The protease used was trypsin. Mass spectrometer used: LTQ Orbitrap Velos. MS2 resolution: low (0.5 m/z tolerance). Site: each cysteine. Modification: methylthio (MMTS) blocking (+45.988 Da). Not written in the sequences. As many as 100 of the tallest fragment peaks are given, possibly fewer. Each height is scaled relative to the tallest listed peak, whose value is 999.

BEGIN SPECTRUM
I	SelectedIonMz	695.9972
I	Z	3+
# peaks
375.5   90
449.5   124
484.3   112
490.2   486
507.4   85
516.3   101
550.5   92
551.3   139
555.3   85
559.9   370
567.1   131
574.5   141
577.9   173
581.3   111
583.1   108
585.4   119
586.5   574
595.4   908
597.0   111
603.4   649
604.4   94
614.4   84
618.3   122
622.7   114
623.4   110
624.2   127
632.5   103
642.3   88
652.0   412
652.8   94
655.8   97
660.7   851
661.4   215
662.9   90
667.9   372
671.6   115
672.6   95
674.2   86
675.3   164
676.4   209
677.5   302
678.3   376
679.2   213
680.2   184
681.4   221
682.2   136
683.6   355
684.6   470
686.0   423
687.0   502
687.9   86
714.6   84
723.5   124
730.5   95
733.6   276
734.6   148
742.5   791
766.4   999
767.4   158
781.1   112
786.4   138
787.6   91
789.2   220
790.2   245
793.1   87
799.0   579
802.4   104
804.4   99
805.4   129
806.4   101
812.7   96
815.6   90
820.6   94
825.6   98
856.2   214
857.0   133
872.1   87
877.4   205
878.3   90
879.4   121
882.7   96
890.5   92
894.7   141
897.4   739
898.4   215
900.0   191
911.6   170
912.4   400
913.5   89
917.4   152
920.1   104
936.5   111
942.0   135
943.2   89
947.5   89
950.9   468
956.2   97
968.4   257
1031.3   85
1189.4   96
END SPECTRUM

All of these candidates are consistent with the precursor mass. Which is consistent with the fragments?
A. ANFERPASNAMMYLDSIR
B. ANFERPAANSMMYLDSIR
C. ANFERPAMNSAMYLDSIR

Option C, ANFERPAMNSAMYLDSIR. Ion matches (b and y): 22 for A, 22 for B and 28 for C.

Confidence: firm
Marked peaks:
m/z 490.2: y(4)
m/z 516.3: b(9)²⁺
m/z 559.9: b(10)²⁺
m/z 585.4: y(10)²⁺ or y(15)³⁺
m/z 595.4: b(11)²⁺
m/z 603.4: y(5)
m/z 604.4: y(5) 13C
m/z 618.3: b(5)
m/z 660.7: b(12)²⁺
m/z 742.5: b(13)²⁺
m/z 766.4: y(6)
m/z 767.4: y(6) 13C
m/z 786.4: b(7)
m/z 787.6: b(7) 13C
m/z 799.0: b(14)²⁺
m/z 877.4: y(15)²⁺
m/z 879.4: y(7)-H2O
m/z 897.4: y(7)
m/z 898.4: y(7) 13C
m/z 900.0: b(16)²⁺
m/z 917.4: b(8)
m/z 950.9: y(16)²⁺
m/z 968.4: y(8)
m/z 1189.4: b(11)